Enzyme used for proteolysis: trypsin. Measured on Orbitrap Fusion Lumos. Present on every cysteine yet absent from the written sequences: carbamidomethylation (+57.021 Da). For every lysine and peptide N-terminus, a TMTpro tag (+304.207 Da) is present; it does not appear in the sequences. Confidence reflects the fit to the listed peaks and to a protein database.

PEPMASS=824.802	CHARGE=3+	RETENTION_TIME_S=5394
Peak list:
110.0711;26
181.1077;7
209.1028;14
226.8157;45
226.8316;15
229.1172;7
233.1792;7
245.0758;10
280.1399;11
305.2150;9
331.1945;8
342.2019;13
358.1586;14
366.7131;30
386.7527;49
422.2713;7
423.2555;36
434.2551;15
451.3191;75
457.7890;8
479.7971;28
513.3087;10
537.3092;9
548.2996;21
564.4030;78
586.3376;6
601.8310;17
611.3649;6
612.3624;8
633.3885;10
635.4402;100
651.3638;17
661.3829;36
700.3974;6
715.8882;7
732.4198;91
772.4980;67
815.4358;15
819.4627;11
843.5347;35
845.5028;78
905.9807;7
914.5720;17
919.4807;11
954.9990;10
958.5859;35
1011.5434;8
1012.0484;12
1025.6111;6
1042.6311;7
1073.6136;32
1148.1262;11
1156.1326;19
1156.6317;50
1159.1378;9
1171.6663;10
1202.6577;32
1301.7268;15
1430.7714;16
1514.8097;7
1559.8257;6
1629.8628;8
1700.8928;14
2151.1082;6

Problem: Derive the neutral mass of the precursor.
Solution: 2471.384 Da, from (m/z − 1.00728) × 3.

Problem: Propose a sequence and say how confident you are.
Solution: ENLALLDEVEQAAHALK
Estimated confidence: 0.99

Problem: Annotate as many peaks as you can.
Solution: 110.0711 is imm(H), 181.1077 is int AH-CO, 209.1028 is int AH, 229.1172 is int LD, 245.0758 is int DE, 280.1399 is int AAH, 305.2150 is whole tag, 342.2019 is int LLD, 358.1586 is int LDE, 386.7527 is y4^2, 422.2713 is y5^2, 434.2551 is b1, 451.3191 is y1, 457.7890 is y6^2, 513.3087 is y7-NH3^2, 548.2996 is b2, 564.4030 is y2, 586.3376 is y8^2, 633.3885 is a3, 635.4402 is y3, 661.3829 is b3, 700.3974 is y10^2, 732.4198 is b4, 772.4980 is y4, 843.5347 is y5, 845.5028 is b5, 914.5720 is y6, 919.4807 is b14^2, 954.9990 is b15^2, 958.5859 is b6, 1011.5434 is b16^2, 1012.0484 is b16^2 M+1, 1025.6111 is y7-NH3, 1042.6311 is y7, 1073.6136 is b7, 1171.6663 is y8, 1202.6577 is b8, 1301.7268 is b9, 1430.7714 is b10, 1514.8097 is y11, 1629.8628 is b12, 1700.8928 is b13

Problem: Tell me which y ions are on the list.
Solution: y1, y2, y3, y4, y5, y6, y7, y8, y10 and y11.

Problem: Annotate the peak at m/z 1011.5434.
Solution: The peak at m/z 1011.5434 comes from b16^2, that is, the first 16 residues (ENLALLDEVEQAAHAL), charge 2+.